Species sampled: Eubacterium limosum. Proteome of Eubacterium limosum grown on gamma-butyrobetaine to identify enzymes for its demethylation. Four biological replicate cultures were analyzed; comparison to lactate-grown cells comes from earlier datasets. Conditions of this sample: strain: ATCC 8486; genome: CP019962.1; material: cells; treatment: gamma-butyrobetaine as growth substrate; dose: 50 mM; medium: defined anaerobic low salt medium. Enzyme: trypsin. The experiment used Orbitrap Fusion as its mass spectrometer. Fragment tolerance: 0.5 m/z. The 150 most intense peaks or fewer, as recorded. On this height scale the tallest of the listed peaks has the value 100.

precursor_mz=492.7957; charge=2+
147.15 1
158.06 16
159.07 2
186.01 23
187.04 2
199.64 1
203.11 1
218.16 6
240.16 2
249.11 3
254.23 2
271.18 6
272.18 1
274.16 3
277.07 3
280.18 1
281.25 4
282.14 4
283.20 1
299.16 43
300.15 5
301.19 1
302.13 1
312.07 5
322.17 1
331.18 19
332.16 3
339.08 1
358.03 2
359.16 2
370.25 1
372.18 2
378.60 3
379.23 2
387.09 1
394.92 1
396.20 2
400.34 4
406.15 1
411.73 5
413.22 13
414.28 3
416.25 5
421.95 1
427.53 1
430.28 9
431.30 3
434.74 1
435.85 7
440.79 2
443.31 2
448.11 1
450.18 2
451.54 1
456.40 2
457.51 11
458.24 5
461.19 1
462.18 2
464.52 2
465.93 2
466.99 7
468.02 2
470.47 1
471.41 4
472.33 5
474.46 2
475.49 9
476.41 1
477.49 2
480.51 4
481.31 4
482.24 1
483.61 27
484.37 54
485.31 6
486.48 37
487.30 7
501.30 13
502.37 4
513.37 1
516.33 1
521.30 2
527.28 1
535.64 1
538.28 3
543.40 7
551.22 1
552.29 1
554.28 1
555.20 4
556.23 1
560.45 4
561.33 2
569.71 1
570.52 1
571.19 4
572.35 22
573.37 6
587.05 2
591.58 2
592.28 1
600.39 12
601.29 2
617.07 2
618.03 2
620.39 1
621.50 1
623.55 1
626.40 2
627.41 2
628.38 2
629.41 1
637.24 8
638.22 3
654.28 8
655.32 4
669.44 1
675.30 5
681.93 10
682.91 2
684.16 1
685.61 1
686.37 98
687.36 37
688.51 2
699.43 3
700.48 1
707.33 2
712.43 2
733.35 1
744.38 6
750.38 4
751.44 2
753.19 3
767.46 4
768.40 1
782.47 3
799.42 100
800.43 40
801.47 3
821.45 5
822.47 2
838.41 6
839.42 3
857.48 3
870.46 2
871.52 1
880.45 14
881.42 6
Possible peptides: {"NALNAAVLAK": "very high, 99%"}
Modifications: none
Formula: C43H77N13O13
Share of listed intensity explained: 58%
Backbone bonds with an ion: 8 of 9
Observed mass: 983.577 Da
Order not fixed by the main ion series: N1-A2
Assigned peaks:
218.16 y2
331.18 y3
430.28 y4
501.30 y5
572.35 y6
686.37 y7
799.42 y8
186.01 b2
299.16 b3
413.22 b4
555.20 b6
654.28 b7
767.46 b8
838.41 b9
782.47 y8-NH3
282.14 b3-NH3
538.28 b6-NH3
637.24 b7-NH3
750.38 b8-NH3
821.45 b9-NH3
158.06 a2
271.18 a3
483.61 parent-H2O^2
414.28 b4+i
431.30 y4+i
502.37 y5+i
556.23 b6+i
573.37 y6+i
638.22 b7-NH3+i
655.32 b7+i
687.36 y7+i
751.44 b8-NH3+i
768.40 b8+i
800.43 y8+i
822.47 b9-NH3+i
839.42 b9+i